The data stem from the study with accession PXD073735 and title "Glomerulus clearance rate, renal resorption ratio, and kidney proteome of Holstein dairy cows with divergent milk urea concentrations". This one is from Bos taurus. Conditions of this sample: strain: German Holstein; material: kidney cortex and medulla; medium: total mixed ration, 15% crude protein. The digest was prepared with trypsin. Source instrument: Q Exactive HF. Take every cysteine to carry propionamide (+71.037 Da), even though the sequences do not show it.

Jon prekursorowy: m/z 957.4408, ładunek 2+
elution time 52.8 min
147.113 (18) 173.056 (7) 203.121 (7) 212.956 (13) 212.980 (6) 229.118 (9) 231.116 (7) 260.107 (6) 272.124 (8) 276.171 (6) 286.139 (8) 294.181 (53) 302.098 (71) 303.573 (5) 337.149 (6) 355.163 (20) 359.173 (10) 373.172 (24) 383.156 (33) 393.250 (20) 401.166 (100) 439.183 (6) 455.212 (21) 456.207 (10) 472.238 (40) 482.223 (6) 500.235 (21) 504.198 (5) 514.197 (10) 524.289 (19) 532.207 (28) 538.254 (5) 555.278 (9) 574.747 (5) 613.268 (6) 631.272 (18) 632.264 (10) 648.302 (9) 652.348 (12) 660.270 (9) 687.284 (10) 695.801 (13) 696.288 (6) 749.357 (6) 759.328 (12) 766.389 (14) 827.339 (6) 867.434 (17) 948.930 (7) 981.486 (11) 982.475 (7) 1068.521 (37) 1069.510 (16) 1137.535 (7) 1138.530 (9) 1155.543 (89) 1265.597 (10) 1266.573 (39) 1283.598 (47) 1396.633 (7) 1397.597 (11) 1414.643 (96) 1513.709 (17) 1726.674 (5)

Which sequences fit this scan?
VN(+0.98)GEVMQSSNTNQMVFK
Match probability: 98%
Other candidates: n/a

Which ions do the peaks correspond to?
b4 at 401.17, y12 at 1414.64, y10 at 1155.54, int. N(+0.98)GE at 302.10, y2 at 294.18, y11 at 1283.60, a5 at 472.24, y11-NH3 at 1266.57, y9 at 1068.52, b4-H2O at 383.16, a4 at 373.17, b5 at 500.24, y3 at 393.25, y4 at 524.29, y1 at 147.11, b6 at 631.27, y7 at 867.43, y13 at 1513.71, y6 at 766.39, b7 at 759.33, y5 at 652.35, y8 at 981.49, y11-H2O at 1265.60, int. VMQ at 359.17, y10-NH3 at 1138.53, int. EV at 229.12, int. GEV at 286.14, b3 at 272.12, y10-H2O at 1137.54, int. VM-CO at 203.12, y12-H2O at 1396.63, int. N(+0.98)G at 173.06, precursor-NH3++ at 948.93, int. VM at 231.12, int. MQ at 260.11, y2-H2O at 276.17, b6-H2O at 613.27, b5-H2O at 482.22, y6-NH3 at 749.36

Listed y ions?
y1, y2, y3, y4, y5, y6, y7, y8, y9, y10, y11, y12 and y13.

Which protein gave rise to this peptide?
Oxaloacetate tautomerase FAHD2A, mitochondrial (FAHD2A, F1MLX0), residues 239 to 255.

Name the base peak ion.
The peak at m/z 401.166 belongs to b4, i.e. the first 4 residues (VNGE), charge 1+.